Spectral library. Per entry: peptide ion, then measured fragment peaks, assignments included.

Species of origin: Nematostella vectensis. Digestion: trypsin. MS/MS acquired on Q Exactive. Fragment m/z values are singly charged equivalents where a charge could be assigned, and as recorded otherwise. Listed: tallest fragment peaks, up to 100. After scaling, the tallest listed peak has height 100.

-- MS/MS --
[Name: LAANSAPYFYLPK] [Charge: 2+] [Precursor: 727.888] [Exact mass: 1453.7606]
101.071 <8>
102.056 <3>
110.072 <6>
115.087 <3>
120.081 <39> "imm(F)"
129.066 <5>
129.102 <16> "y1-H2O"
130.086 <7> "y1-NH3"
136.076 <20> "imm(Y)"
141.066 <5>
143.082 <2>
146.092 <5>
147.113 <20> "y1"
157.134 <36> "a2"
165.102 <15>
171.077 <2>
175.119 <10>
185.129 <56> "b2"
186.088 <12>
198.088 <4>
202.082 <10>
211.144 <8>
216.098 <2>
223.107 <4>
226.119 <11>
226.155 <7> "y2-H2O"
233.129 <5>
239.113 <5>
240.098 <8>
244.166 <37> "y2"
246.181 <5>
249.160 <2>
255.109 <10> "internal ANS-H2O"
256.165 <14> "b3"
257.125 <13> "internal AAN"
261.124 <7>
270.145 <34>
273.120 <11> "internal ANS"
276.135 <10>
288.156 <10>
325.188 <12>
326.145 <6>
327.130 <12>
328.195 <3>
344.157 <2> "internal AANS"
345.142 <6>
357.249 <11> "y3"
368.156 <5>
370.171 <6> "internal NSAP"
380.156 <17>
397.182 <4>
398.166 <12>
408.192 <18> "internal PYF"
412.219 <6>
415.194 <6>
422.202 <7>
440.215 <10> "b5-NH3"
441.204 <5>
457.242 <4> "b5"
465.247 <9>
483.257 <6>
493.237 <14>
508.256 <4>
510.268 <3> "b6-H2O"
511.253 <13> "b6-NH3"
520.311 <8> "y4"
543.257 <11>
548.253 <2>
553.373 <7>
571.254 <23> "internal PYFY"
610.392 <2>
656.341 <17>
667.415 <21>
678.300 <3>
679.303 <7>
684.339 <29> "internal PYFYL"
755.375 <7>
777.367 <9>
780.493 <12>
824.398 <2>
825.414 <2>
830.445 <4> "y6"
882.451 <16>
883.448 <31>
927.493 <100> "y7"
936.491 <2>
995.538 <8>
996.531 <17>
998.535 <14> "y8"
1002.481 <70>
1051.510 <2>
1085.571 <20> "y9"
1108.614 <4>
1180.550 <15>
1198.717 <4>
1199.597 <15>
1253.599 <3>
1270.646 <10> "y11"
1434.733 <7>
1436.826 <36>
ID confidence: 99%